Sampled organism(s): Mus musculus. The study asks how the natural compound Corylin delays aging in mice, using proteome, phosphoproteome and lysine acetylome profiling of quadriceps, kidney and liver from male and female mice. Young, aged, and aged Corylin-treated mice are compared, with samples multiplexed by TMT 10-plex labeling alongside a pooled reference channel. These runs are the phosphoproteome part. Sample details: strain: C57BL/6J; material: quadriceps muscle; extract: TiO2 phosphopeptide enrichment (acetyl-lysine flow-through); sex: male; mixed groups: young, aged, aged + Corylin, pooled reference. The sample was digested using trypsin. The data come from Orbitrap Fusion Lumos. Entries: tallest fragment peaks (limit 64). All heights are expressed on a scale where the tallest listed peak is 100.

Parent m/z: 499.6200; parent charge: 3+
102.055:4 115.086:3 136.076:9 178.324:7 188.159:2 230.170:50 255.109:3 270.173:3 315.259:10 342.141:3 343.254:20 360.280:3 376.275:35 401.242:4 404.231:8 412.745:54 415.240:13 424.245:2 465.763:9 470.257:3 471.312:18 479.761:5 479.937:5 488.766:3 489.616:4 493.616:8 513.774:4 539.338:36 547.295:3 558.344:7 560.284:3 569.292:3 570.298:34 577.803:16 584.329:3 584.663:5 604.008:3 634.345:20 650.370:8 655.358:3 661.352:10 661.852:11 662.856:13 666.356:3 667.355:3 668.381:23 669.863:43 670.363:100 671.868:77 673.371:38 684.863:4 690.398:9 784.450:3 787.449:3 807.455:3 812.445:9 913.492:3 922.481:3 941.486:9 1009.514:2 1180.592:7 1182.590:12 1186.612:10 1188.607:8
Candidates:
1. (tmt)-IQSDREYK(tmt) - 50%
2. (tmt)-LQSDREYK(tmt) - 50%
Precursor neutral mass: 1495.838 Da
Peak labels for the leading candidate: 412.745 -> y_4++, 230.170 -> intact tag, 673.371 -> b_4, 539.338 -> y_2, 376.275 -> y_1, 668.381 -> y_3, 343.254 -> b_1, 471.312 -> b_2, 577.803 -> y_7++, 415.240 -> b_5++, 315.259 -> a_1, 136.076 -> imm Y, 941.486 -> b_6-NH3, 812.445 -> b_5-NH3, 493.616 -> prec-H2O+++, 650.370 -> y_3-H2O, 404.231 -> y_4-NH3++, 558.344 -> b_3, 479.761 -> b_6++, 513.774 -> y_6++, 102.055 -> imm E, 807.455 -> y_4-NH3, 270.173 -> y_2++, 569.292 -> y_7-NH3++, 655.358 -> b_4-H2O, 922.481 -> y_5-NH3, 470.257 -> y_5++, 1009.514 -> y_6-NH3